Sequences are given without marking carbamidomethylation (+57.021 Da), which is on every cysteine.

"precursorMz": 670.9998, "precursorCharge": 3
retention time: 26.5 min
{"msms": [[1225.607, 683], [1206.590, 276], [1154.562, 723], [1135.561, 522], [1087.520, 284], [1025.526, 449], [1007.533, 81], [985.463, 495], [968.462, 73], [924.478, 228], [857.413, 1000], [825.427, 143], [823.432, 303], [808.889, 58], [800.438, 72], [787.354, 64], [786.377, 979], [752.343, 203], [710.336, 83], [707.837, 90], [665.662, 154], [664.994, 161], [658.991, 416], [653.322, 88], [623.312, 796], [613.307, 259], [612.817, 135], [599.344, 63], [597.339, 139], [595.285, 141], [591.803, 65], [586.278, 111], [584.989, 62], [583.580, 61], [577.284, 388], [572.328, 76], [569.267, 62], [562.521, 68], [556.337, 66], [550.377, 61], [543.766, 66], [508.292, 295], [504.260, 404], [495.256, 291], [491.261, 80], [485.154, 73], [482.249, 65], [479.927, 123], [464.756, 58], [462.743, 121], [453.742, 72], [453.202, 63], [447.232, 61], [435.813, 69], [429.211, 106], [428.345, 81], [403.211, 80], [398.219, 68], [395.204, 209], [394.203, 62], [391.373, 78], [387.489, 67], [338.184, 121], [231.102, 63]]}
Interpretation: LTRPEPETTQ[Deamidated]AYDLGYR (confidence 85%) or LTRPEPETTQAYDLGYR at M+1 (confidence 15%)
Deamidation and a 13C precursor both add about 1 Da.
Formula: C88H135N23O31
Monoisotopic mass: 2009.9694 Da
Precursor mass error: +4.0 ppm
Bonds covered: 10 of 16
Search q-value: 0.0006
Source protein: TonB-dependent receptor (CCNA_00210, A0A0H3C4Q2)
Protein positions: 589-605
Species: Caulobacter vibrioides
Order not fixed by the main ion series: L1-E5, P6-E7, Y16-R17
Fragment ions (best match):
y2 338.184
y3 395.204
b7-H2O++ 403.211
y7++ 429.211
b8-H2O++ 453.742
b8++ 462.743
y4-NH3 491.261
b9-H2O++ 504.260
y4 508.292
b10-NH3++ 569.267
y10-NH3++ 586.278
b5 597.339
b11++ 613.307
y5 623.312
precursor-H2O+++ 664.994
y12++ 707.837
b13++ 752.343
y6 786.377
b14++ 808.889
b7 823.432
y7 857.413
b8 924.478
y8-H2O 968.462
b9-H2O 1007.533
b9 1025.526
y9 1087.520
b10 1154.562
b11 1225.607

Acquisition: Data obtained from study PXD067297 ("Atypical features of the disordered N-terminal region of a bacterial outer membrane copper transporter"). Material from Caulobacter vibrioides NA1000 was analysed. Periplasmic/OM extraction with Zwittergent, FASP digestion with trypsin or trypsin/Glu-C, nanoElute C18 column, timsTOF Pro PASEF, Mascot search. Sample details: strain: NA1000; medium: PYE. Digestion: trypsin. MS instrument: timsTOF Pro.